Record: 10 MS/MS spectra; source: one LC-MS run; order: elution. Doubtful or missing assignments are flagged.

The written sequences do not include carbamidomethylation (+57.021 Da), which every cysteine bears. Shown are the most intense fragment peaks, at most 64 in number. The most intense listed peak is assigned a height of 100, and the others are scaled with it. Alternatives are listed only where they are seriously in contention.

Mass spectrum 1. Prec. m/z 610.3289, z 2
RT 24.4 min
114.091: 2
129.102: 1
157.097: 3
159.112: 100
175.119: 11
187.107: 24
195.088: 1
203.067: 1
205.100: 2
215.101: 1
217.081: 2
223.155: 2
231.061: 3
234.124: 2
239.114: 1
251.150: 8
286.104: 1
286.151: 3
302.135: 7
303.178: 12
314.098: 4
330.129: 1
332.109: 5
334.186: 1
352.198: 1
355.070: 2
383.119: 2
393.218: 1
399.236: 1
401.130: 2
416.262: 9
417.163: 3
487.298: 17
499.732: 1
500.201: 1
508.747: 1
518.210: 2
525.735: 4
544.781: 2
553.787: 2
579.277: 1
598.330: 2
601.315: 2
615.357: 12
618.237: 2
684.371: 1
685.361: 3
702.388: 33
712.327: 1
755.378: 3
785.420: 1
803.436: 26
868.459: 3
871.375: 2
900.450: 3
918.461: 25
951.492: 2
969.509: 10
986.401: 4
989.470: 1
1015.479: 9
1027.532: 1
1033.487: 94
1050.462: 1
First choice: LHTLSVEHQR
Conf.: high, 90%
Assigned peaks: 303.178 [y2], 175.119 [y1], 969.509 [y8], 251.150 [b2], 868.459 [y7], 286.151 [y2-NH3], 755.378 [y6], 553.787 [y9++], 544.781 [y9-H2O++], 223.155 [a2], 951.492 [y8-H2O], 352.198 [b3], 1027.532 [b9-H2O], 334.186 [b3-H2O]
Looks chimeric with: SVDDTSQAIQR (2+), giving 187.107 [b2], 302.135 [b3], 416.262 [y3], 417.163 [b4], 487.298 [y4], 518.210 [b5], 615.357 [y5], 702.388 [y6], 803.436 [y7], 918.461 [y8], 1033.487 [y9]

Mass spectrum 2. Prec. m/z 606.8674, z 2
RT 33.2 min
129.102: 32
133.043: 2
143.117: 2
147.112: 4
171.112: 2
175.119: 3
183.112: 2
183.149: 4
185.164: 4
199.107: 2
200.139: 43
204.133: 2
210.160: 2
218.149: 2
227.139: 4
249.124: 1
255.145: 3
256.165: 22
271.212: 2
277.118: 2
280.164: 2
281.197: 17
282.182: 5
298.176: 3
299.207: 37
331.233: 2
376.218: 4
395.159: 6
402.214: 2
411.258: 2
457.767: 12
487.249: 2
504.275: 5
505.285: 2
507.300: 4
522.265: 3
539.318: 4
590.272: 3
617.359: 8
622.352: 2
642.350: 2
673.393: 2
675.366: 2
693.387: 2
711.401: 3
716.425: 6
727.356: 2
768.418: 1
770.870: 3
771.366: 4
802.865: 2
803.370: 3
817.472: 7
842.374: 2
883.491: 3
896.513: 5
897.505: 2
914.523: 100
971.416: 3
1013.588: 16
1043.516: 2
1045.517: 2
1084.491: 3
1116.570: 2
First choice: AKVPTVLQTAGK
Conf.: very high, 99%
Assigned peaks: 914.523 [y9], 200.139 [b2], 299.207 [b3], 129.102 [y1-H2O], 281.197 [b3-H2O], 1013.588 [y10], 457.767 [y9++], 617.359 [y6], 817.472 [y8], 716.425 [y7], 896.513 [y9-H2O], 504.275 [y5], 282.182 [b3-NH3], 376.218 [y4], 507.300 [y10++], 539.318 [internal PTVLQ], 147.112 [y1], 298.176 [internal VPT], 897.505 [y9-NH3], 271.212 [a3], 411.258 [internal PTVL], 204.133 [y2], 183.112 [b2-NH3], 199.107 [internal PT], 280.164 [internal VPT-H2O], 171.112 [internal PT-CO], 487.249 [y5-NH3]

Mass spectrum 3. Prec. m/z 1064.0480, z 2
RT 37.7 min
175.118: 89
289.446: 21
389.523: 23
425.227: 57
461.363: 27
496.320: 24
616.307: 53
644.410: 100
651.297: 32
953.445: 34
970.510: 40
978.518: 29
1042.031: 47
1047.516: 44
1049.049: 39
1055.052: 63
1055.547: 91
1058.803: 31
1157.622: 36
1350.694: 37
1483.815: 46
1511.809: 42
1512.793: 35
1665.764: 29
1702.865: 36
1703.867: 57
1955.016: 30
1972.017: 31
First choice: GNPRPAPSPSPVPGTVPGASER
Conf.: high, 90%
Assigned peaks: 1055.547 [parent-NH3++], 175.118 [y1], 1055.052 [parent-H2O++], 425.227 [b4], 1703.867 [y18 iso1], 616.307 [y6], 1483.815 [a16], 1511.809 [b16], 970.510 [y10], 1350.694 [y14], 1157.622 [b12], 1702.865 [y18], 978.518 [y20++]

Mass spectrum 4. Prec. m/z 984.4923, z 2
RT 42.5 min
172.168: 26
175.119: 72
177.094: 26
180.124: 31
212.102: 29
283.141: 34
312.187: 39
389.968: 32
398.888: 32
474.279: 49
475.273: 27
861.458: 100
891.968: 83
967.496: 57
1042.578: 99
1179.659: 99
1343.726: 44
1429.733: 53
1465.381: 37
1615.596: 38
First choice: ANPNAASYHGNLAVLYHR
Conf.: high, 90%
Assigned peaks: 1179.659 [y10], 1042.578 [y9], 891.968 [y16++], 175.119 [y1], 1429.733 [y12], 283.141 [b3], 212.102 [internal NP]

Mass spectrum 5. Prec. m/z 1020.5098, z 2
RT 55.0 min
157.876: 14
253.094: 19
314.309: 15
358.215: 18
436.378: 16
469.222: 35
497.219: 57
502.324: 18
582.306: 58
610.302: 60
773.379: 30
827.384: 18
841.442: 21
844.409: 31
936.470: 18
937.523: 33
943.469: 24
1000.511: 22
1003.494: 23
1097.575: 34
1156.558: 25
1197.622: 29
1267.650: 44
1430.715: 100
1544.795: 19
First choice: LMDHIYAVCGQVQHLQK
Conf.: high, 90%
Assigned peaks: 1430.715 [y12], 610.302 [b5], 582.306 [a5], 497.219 [b4], 1267.650 [y11], 469.222 [a4], 937.523 [y8], 844.409 [b7], 773.379 [b6], 943.469 [b8], 253.094 [internal DH]

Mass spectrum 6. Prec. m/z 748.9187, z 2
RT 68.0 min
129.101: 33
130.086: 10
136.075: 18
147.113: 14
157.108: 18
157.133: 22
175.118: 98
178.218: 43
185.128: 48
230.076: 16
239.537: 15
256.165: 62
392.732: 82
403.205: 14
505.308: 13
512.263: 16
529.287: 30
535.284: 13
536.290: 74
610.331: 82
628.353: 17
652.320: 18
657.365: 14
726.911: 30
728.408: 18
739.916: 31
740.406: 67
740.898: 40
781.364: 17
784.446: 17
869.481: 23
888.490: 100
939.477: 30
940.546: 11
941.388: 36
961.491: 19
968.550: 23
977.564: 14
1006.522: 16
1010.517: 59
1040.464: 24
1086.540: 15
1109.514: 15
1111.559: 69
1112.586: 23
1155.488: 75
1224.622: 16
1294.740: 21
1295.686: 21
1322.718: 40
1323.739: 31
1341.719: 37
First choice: LAALTAGDRVPWAR
Conf.: high, 90%
Assigned peaks: 175.118 [y1], 1111.559 [y10-NH3], 740.406 [parent-NH3++], 256.165 [b3], 1010.517 [y9-NH3], 185.128 [b2], 1322.718 [b13], 739.916 [parent-H2O++], 529.287 [y4], 939.477 [y8-NH3], 869.481 [b9], 968.550 [b10], 157.133 [a2], 1295.686 [y12-NH3], 157.108 [y1-H2O], 628.353 [y5], 512.263 [y4-NH3]

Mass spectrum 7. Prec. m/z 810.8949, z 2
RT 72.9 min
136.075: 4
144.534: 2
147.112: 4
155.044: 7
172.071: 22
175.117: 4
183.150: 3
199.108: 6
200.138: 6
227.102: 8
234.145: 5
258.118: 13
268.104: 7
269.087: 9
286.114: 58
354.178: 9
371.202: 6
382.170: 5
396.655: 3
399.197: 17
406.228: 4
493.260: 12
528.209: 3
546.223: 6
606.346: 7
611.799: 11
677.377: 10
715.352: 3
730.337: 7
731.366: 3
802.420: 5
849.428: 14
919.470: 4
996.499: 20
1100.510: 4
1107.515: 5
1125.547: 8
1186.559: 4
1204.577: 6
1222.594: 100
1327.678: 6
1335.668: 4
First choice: NGNLPEFGDAISTASK
Conf.: very high, 99%
Assigned peaks: 1222.594 [y12], 286.114 [b3], 172.071 [b2], 996.499 [y10], 399.197 [b4], 849.428 [y9], 258.118 [a3], 493.260 [y5], 611.799 [y12++], 677.377 [y7], 269.087 [b3-NH3], 1125.547 [y11], 227.102 [internal PE], 606.346 [y6], 268.104 [b3-H2O], 155.044 [b2-NH3], 1204.577 [y12-H2O], 199.108 [internal PE-CO], 371.202 [a4], 234.145 [y2], 382.170 [b4-NH3], 1335.668 [y13], 147.112 [y1], 406.228 [y4]

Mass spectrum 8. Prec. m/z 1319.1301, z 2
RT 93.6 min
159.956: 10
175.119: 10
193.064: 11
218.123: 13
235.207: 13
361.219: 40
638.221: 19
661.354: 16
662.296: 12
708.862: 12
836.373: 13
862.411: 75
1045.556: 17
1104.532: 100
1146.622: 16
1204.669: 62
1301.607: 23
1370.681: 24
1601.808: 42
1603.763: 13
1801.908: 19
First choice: SDFQCVVGFGGIHSTPSTVLSDQAK
Conf.: high, 90%
Assigned peaks: 1370.681 [y13], 1801.908 [y18], 638.221 [b5], 1045.556 [y10], 661.354 [y6], 1146.622 [y11], 836.373 [b7]

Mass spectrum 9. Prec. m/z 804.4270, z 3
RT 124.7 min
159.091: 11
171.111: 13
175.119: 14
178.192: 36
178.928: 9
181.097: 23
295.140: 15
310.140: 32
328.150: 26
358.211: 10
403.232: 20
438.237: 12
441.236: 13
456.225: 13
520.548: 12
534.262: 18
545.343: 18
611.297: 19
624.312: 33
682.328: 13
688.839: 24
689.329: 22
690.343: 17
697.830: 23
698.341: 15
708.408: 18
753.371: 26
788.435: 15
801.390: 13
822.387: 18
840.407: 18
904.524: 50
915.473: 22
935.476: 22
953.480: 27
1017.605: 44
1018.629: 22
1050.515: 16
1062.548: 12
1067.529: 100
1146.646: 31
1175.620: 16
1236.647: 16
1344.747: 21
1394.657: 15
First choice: unknown

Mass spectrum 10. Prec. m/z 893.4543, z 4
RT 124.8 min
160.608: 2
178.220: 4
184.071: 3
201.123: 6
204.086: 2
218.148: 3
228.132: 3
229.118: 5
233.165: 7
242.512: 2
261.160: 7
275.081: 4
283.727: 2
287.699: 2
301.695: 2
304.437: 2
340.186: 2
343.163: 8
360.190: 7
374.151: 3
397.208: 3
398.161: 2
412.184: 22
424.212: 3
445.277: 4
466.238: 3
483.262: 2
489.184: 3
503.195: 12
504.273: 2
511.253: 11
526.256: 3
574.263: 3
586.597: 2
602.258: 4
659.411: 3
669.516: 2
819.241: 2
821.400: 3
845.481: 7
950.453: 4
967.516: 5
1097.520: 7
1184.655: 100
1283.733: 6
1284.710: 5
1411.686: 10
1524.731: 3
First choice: unidentified

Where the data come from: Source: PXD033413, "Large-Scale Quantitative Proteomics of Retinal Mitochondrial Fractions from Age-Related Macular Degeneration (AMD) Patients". The sample was sourced from Homo sapiens. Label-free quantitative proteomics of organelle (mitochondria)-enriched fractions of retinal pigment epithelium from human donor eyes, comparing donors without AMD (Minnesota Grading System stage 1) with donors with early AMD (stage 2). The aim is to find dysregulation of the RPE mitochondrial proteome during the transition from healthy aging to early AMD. Sample conditions: material: retinal pigment epithelium, organelle-enriched fraction; clinical group: early AMD (Minnesota Grading System stage 2). Protein digestion was performed with trypsin. Instrument for these spectra: Orbitrap Fusion Lumos.